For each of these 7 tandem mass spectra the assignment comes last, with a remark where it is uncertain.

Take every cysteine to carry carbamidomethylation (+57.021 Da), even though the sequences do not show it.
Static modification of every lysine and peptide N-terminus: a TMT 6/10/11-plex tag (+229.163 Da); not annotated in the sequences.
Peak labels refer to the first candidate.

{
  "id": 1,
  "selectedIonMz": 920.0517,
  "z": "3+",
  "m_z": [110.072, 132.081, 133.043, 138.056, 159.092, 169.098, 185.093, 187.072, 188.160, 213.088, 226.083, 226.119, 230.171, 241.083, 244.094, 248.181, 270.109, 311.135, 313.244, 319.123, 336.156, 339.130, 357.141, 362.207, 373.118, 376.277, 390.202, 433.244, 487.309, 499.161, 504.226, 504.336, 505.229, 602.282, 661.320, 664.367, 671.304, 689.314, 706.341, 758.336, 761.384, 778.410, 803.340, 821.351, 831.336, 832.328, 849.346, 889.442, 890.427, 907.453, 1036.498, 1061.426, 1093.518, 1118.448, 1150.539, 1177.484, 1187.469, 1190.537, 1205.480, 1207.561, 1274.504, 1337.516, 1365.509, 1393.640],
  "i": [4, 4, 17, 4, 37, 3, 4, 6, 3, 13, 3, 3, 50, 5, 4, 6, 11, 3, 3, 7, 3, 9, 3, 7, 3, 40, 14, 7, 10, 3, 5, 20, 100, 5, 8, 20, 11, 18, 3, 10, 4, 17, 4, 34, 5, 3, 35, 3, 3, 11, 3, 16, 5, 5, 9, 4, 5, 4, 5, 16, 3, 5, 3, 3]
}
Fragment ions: 376.277 = y1 +K, 504.336 = y2 +Q, 664.367 = y3 +C, 778.410 = y4 +N, 907.453 = y5 +E, 1036.498 = y6 +E, 1093.518 = y7 +G, 1150.539 = y8 +G, 1207.561 = y9 +G, 1393.640 = y10 +W, 390.202 = b1 +C, 505.229 = b2 +D, 602.282 = b3 +P, 689.314 = b4 +S, 849.346 = b5 +C, 1061.426 = b7 +PN(+0.98), 1118.448 = b8 +G, 1205.480 = b9 +S, 1365.509 = b10 +C, 487.309 = y2-NH3, 761.384 = y4-NH3, 889.442 = y5-H2O, 890.427 = y5-NH3, 1190.537 = y9-NH3, 671.304 = b4-H2O, 831.336 = b5-H2O, 1187.469 = b9-H2O, 362.207 = a1, 661.320 = a4, 821.351 = a5, 1177.484 = a9, 1337.516 = a10, 185.093 = internal-PS, 187.072 = internal-GE, 213.088 = internal-DP, 226.083 = internal-EN-H2O, 244.094 = internal-EN, 270.109 = internal-PN(+0.98)G, 357.141 = internal-PN(+0.98)GS, 373.118 = internal-CPN(+0.98), 133.043 = Imm-C(cam), 159.092 = Imm-W, 230.171 = tag ion, 832.328 = b5-H2O M+1
Suggested sequence: CDPSCPN(+0.98)GSCWGGGEENCQK
Probability correct: 99%
Could also be: -
Modifications: deamidation on N7 | Explained intensity: 87% | Neutral mass: 2757.133 Da

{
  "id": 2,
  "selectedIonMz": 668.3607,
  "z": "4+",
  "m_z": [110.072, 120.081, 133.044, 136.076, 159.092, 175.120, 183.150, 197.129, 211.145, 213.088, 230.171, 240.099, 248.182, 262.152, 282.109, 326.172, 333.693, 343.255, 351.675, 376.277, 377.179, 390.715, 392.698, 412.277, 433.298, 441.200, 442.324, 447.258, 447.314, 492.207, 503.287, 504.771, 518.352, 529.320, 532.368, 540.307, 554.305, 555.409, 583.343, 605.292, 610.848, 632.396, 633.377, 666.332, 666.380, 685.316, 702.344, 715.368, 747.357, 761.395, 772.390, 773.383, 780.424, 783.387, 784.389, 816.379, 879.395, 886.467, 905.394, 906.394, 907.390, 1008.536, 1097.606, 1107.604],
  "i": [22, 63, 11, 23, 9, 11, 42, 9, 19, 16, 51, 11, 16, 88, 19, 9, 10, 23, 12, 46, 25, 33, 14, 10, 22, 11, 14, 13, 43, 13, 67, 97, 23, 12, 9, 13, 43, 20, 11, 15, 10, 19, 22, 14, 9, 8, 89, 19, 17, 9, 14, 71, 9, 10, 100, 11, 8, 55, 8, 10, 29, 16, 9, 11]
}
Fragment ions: 376.277 = y1 +K, 447.314 = y2 +A, 518.352 = y3 +A, 633.377 = y4 +D, 343.255 = b1 +L, 529.320 = b3 +GE, 666.380 = b4 +H, 333.693 = b4(2+), 780.424 = b5 +N, 390.715 = b5(2+), 447.258 = b6(2+) +I, 1008.536 = b7 +N(+0.98), 504.771 = b7(2+), 1107.604 = b8 +V, 554.305 = b8(2+), 610.848 = b9(2+) +L, 110.072 = Imm-H, 120.081 = Imm-F, 230.171 = tag ion
Suggested sequence: LGEHNIN(+0.98)VLEGNEQFIDAAK
Probability correct: 98%
Could also be: -
Modifications: deamidation on N7 | Explained intensity: 35% | Neutral mass: 2669.414 Da

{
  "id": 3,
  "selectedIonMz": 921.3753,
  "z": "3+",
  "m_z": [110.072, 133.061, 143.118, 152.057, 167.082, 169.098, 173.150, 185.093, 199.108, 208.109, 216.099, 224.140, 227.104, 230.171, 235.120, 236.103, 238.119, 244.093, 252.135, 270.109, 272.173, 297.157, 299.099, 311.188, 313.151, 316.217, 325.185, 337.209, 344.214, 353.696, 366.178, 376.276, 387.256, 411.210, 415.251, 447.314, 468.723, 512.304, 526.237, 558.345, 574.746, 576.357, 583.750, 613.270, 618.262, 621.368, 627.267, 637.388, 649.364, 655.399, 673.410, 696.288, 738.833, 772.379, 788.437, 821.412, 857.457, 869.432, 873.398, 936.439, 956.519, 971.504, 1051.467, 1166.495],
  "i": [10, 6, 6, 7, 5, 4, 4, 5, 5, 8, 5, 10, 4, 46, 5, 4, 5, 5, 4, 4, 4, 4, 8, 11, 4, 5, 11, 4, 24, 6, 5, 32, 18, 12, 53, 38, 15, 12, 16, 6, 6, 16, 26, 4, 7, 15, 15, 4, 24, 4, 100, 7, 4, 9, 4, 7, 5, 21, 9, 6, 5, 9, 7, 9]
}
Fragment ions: 376.276 = y1 +K, 447.314 = y2 +A, 576.357 = y3 +E, 673.410 = y4 +P, 337.209 = y4(2+), 788.437 = y5 +D, 344.214 = b1 +N, 415.251 = b2 +A, 512.304 = b3 +P, 649.364 = b4 +H, 325.185 = b4(2+), 353.696 = b5(2+) +G, 821.412 = b6 +D, 411.210 = b6(2+), 936.439 = b7 +D, 468.723 = b7(2+), 1051.467 = b8 +D, 526.237 = b8(2+), 1166.495 = b9 +D, 583.750 = b9(2+), 558.345 = y3-H2O, 655.399 = y4-H2O, 857.457 = y6-H3PO4, 971.504 = y7-H3PO4, 574.746 = b9-H2O(2+), 618.262 = b10-H3PO4(2+), 316.217 = a1, 387.256 = a2, 621.368 = a4, 169.098 = internal-AP, 199.108 = internal-PE-CO, 227.104 = internal-PE, 235.120 = internal-PH, 110.072 = Imm-H, 230.171 = tag ion
Suggested sequence: NAPHGDDDDS(+79.97)CSINS(+79.97)DPEAK
Probability correct: 50%
Could also be: NAPHGDDDDSCS(+79.97)INS(+79.97)DPEAK (45%)
The fragments leave the site open.
Neutral mass: 2761.104 Da

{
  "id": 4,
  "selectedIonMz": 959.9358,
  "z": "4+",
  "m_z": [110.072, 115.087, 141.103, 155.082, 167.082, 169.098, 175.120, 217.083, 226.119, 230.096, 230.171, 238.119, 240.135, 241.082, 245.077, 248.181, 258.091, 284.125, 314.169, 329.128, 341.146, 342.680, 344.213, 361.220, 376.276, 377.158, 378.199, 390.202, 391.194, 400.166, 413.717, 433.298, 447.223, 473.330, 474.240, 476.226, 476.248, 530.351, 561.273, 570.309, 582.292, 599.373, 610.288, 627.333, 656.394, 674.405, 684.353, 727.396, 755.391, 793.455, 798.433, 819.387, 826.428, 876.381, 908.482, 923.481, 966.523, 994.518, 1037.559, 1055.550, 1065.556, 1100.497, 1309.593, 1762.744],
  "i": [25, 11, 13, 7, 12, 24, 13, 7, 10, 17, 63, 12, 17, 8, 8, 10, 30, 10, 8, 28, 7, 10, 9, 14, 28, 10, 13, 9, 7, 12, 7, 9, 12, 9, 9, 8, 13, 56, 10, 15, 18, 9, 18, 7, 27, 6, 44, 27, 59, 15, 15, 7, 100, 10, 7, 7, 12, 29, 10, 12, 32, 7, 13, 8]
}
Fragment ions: -
Suggested sequence: no confident match
Neutral mass: 3835.714 Da

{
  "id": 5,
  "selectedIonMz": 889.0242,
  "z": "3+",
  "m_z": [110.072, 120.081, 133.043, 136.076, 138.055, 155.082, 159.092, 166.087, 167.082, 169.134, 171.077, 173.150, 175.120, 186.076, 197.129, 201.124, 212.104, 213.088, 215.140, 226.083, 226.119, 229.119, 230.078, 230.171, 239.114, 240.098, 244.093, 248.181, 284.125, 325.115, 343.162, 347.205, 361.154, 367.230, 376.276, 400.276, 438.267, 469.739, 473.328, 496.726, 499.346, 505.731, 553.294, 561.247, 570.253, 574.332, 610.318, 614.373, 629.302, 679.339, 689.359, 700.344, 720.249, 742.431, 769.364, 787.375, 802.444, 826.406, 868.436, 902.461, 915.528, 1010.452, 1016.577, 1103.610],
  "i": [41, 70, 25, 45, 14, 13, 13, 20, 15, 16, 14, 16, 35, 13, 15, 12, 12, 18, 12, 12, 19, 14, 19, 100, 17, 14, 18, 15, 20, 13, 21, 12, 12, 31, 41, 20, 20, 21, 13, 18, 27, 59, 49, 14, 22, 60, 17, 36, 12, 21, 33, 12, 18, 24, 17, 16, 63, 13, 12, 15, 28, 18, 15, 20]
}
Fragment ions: 175.120 = y1 +R, 347.205 = y3 +AT, 574.332 = y5 +NL, 689.359 = y6 +D, 802.444 = y7 +L, 915.528 = y8 +I, 1016.577 = y9 +T, 367.230 = b1 +H, 438.267 = b2 +A, 553.294 = b3 +D, 610.318 = b4 +G, 679.339 = b5-H3PO4, 826.406 = b6-H3PO4, 244.093 = internal-ADG, 343.162 = internal-LDN, 110.072 = Imm-H, 120.081 = Imm-F, 230.171 = tag ion
Suggested sequence: HADGS(+79.97)FS(+79.97)DEM(+15.99)S(+79.97)TILDNLATR
Probability correct: 85%
Could also be: something else (15%)
Modifications: phosphorylation on S5, phosphorylation on S7, oxidation on M10 and phosphorylation on S11 | Explained intensity: 43% | Neutral mass: 2664.051 Da

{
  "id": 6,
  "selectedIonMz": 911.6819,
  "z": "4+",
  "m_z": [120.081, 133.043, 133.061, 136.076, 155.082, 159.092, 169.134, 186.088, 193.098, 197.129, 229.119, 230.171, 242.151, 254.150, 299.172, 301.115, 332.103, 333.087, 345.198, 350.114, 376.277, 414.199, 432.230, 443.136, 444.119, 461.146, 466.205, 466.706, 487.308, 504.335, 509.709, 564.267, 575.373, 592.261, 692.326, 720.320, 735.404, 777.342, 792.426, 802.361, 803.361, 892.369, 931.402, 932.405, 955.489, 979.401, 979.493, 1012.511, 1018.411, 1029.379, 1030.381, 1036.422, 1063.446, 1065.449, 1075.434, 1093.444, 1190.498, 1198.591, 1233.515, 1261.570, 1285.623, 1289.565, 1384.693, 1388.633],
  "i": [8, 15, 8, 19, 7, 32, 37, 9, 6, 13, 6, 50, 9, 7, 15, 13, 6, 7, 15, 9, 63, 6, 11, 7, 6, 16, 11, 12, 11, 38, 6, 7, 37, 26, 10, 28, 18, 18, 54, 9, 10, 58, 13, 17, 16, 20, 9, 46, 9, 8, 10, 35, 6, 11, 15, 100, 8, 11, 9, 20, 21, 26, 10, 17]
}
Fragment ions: 376.277 = y1 +K, 504.335 = y2 +Q, 575.373 = y3 +A, 735.404 = y4 +C, 792.426 = y5 +G, 955.489 = y6 +Y, 1012.511 = y7 +G, 1198.591 = y8 +W, 1285.623 = y9 +S, 1384.693 = y10 +V, 345.198 = b1 +D, 432.230 = b2 +S, 592.261 = b3 +C, 720.320 = b4 +Q, 777.342 = b5 +G, 892.369 = b6 +D, 979.401 = b7 +S, 1036.422 = b8 +G, 1093.444 = b9 +G, 1190.498 = b10 +P, 1289.565 = b11 +V, 1388.633 = b12 +V, 487.308 = y2-NH3, 1018.411 = b8-H2O, 1075.434 = b9-H2O, 564.267 = a3, 692.326 = a4, 1065.449 = a9, 1261.570 = a11, 155.082 = internal-GP, 169.134 = internal-PV-CO, 186.088 = internal-QG, 197.129 = internal-PV, 242.151 = internal-QL, 254.150 = internal-GPV, 299.172 = internal-GQL, 301.115 = internal-QGD, 333.087 = internal-CN(+0.98)G, 414.199 = internal-N(+0.98)GQL, 461.146 = internal-CQGD, 133.043 = Imm-C(cam), 136.076 = Imm-Y, 159.092 = Imm-W, 230.171 = tag ion
Suggested sequence: DSCQGDSGGPVVCN(+0.98)GQLQGIVSWGYGCAQK
Probability correct: 80%
Could also be: something else (20%)
Neutral mass: 3642.698 Da

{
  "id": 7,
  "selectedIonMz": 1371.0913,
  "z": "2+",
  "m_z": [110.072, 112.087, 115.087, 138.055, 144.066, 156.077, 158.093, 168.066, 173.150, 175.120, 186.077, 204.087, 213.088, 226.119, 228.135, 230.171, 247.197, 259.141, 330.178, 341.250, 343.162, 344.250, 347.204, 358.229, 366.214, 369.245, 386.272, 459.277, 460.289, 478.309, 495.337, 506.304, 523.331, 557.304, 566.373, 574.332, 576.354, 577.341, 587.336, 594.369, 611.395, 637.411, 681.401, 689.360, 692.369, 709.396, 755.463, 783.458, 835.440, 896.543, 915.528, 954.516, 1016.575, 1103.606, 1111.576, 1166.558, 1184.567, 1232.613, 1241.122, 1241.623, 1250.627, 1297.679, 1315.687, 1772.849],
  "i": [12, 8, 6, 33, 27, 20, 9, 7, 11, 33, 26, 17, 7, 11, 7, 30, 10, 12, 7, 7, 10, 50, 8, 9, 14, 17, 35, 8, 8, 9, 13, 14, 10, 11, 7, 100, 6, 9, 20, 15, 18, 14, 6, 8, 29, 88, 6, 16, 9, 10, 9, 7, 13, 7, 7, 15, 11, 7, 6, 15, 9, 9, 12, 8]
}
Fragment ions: 175.120 = y1 +R, 347.204 = y3 +AT, 460.289 = y4 +L, 574.332 = y5 +N, 689.360 = y6 +D, 915.528 = y8 +IL, 1016.575 = y9 +T, 386.272 = b1 +R, 523.331 = b2 +H, 594.369 = b3 +A, 709.396 = b4 +D, 158.093 = y1-NH3, 259.141 = y2-NH3, 330.178 = y3-NH3, 557.304 = y5-NH3, 1166.558 = y10-NH3, 506.304 = b2-NH3, 576.354 = b3-H2O, 577.341 = b3-NH3, 692.369 = b4-NH3, 835.440 = b6-H3PO4, 1184.567 = b9-H3PO4, 495.337 = a2, 566.373 = a3, 681.401 = a4, 228.135 = internal-NL, 343.162 = internal-LDN, 110.072 = Imm-H, 112.087 = Imm-R-NH3, 230.171 = tag ion
Suggested sequence: RHADGS(+79.97)FSDEM(+15.99)S(+79.97)TILDNLATR
Probability correct: 45%
Could also be: RHADGSFS(+79.97)DEM(+15.99)S(+79.97)TILDNLATR (30%); RHADGS(+79.97)FS(+79.97)DEM(+15.99)STILDNLATR (15%)
The fragments leave the site open.
Neutral mass: 2740.168 Da

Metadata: The sample material stems from Mus musculus.